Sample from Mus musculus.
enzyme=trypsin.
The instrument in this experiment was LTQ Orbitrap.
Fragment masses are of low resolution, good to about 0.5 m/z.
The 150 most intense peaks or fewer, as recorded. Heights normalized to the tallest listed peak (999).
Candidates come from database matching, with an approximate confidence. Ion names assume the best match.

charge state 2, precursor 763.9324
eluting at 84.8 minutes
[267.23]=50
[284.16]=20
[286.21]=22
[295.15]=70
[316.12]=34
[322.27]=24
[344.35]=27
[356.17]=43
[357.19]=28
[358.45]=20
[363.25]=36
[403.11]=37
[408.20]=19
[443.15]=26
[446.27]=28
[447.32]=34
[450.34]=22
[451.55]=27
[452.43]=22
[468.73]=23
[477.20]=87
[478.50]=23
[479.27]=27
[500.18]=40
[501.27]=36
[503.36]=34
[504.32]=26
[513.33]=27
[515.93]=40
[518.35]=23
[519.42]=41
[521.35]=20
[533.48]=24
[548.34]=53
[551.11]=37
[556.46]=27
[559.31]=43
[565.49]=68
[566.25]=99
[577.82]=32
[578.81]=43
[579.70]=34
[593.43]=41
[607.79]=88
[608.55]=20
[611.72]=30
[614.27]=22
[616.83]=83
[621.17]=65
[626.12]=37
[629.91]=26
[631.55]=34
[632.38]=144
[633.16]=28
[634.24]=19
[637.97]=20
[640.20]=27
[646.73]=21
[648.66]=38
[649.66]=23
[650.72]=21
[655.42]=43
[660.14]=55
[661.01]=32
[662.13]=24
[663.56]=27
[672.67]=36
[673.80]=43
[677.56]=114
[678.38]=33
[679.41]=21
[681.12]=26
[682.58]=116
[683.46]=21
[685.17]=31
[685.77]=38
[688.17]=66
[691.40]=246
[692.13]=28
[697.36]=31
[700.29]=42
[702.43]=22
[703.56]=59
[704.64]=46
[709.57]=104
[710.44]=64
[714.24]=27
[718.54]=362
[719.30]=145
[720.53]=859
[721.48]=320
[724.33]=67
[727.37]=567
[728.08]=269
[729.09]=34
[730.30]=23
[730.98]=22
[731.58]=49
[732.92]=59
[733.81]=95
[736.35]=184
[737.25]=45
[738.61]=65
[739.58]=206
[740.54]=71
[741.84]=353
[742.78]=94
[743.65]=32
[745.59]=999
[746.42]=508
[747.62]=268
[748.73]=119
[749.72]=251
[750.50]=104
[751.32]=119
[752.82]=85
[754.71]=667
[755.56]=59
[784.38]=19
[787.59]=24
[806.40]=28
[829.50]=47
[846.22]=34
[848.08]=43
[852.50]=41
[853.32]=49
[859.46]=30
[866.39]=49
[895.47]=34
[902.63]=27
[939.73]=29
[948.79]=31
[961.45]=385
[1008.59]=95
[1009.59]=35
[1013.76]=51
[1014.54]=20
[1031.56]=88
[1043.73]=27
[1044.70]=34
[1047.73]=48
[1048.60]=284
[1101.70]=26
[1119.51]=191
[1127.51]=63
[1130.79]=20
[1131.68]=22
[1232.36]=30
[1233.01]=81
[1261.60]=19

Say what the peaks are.
961.45 (y9), 1048.60 (y10), 1119.51 (y11), 616.83 (y12++), 682.58 (y13++), 295.15 (b2), 408.20 (b3), 479.27 (b4), 566.25 (b5), 1261.60 (b12), 632.38 (y6-H2O), 1031.56 (y10-NH3), 754.71 (precursor-H2O++)

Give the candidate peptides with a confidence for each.
YMLASPDVASILLK[Label:13C(6)]
Reliability: strong, 95%